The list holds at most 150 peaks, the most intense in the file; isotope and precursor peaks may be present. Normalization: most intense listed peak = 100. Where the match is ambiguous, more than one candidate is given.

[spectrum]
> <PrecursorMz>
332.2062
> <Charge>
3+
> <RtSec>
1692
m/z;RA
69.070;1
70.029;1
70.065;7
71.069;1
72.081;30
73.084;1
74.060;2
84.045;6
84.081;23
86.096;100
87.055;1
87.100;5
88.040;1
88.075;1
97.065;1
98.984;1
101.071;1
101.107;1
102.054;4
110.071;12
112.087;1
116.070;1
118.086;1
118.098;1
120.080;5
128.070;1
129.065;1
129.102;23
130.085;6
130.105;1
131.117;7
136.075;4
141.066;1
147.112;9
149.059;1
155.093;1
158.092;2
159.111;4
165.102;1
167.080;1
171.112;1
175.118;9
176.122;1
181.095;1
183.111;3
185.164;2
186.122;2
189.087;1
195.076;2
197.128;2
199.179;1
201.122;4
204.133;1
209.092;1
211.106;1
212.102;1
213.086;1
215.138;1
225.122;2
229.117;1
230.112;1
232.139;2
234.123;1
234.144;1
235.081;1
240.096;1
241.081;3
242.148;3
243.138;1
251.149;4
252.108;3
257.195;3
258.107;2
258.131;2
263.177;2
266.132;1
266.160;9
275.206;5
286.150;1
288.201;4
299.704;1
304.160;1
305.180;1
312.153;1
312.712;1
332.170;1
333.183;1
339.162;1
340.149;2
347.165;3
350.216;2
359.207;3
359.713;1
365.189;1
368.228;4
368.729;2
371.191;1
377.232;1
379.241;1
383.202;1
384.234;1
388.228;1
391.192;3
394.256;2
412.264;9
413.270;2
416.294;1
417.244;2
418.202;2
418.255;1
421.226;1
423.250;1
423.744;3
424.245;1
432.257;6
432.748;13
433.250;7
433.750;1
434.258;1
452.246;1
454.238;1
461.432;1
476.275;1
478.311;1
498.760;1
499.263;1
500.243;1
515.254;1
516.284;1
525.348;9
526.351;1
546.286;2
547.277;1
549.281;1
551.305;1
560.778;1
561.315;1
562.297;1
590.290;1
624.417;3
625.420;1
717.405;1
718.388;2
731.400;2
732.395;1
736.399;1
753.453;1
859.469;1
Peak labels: 147.112 [y1 +K], 74.060 [y1²⁺], 275.206 [y2 +K], 412.264 [y3 +H], 525.348 [y4 +L], 263.177 [y4²⁺], 624.417 [y5 +V], 312.712 [y5²⁺], 753.453 [y6 +E], 377.232 [y6²⁺], 242.148 [b2 +LQ], 371.191 [b3 +E], 129.102 [y1-H2O], 130.085 [y1-NH3], 257.195 [y2-H2O], 394.256 [y3-H2O], 368.228 [y6-H2O²⁺], 432.257 [y7-H2O²⁺], 432.748 [y7-NH3²⁺], 225.122 [b2-NH3], 452.246 [b4-H2O], 201.122 [internal EV-CO], 211.106 [internal EV-H2O], 229.117 [internal EV], 230.112 [internal QE-CO], 240.096 [internal QE-H2O], 251.149 [internal LH], 258.107 [internal QE], 266.160 [internal HK], 350.216 [internal VLH], 379.241 [internal LHK], 478.311 [internal VLHK], 72.081 [Imm-V], 84.045 [Imm-E-H2O], 84.081 [Imm-K-NH3], 86.096 [Imm-L/I], 101.071 [Imm-Q], 101.107 [Imm-K], 102.054 [Imm-E], 110.071 [Imm-H], 73.084 [Imm-V+i], 87.100 [Imm-L/I+i], 130.105 [y1-H2O+i], 368.729 [y6-H2O²⁺+i], 413.270 [y3+i], 433.250 [y7-NH3²⁺+i], 433.750 [y7-NH3²⁺+2i], 526.351 [y4+i], 625.420 [y5+i]
Putative IDs:
1) LQEVLHKK - high, 99%
Molecular formula: C45H79N13O12; Theoretical neutral mass: 993.5971 Da; Precursor error: -0.3 ppm; Explained intensity: 70%; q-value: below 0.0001; From protein: Transcription elongation factor SPT6 (SPT6, P23615); Protein positions: 827-834; Taxon: Saccharomyces cerevisiae; Order not fixed by the main ion series: L1-Q2

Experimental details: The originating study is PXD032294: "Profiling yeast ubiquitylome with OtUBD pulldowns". Species of origin: Saccharomyces cerevisiae. Sample details: material: whole cell lysate, affinity pulldown eluate; medium: YPD; time: mid-exponential phase. The digesting enzyme was trypsin. Instrument of acquisition: Q Exactive.